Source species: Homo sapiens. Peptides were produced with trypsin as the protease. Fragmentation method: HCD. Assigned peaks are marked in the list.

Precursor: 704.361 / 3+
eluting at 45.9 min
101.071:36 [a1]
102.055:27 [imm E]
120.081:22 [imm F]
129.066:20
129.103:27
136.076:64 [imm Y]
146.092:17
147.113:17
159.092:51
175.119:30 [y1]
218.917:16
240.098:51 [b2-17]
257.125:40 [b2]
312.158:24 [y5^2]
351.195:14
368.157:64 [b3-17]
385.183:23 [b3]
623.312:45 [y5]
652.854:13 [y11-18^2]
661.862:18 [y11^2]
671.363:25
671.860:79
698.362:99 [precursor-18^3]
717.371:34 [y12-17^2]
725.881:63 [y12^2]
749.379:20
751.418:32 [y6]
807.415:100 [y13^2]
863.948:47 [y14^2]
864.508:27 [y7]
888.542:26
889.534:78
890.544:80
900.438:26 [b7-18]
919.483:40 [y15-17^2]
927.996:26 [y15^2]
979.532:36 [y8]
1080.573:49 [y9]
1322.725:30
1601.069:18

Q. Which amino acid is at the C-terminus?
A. R, that is, arginine.

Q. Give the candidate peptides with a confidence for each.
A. QQQIYQELTDLKTAFER - very strong, 99%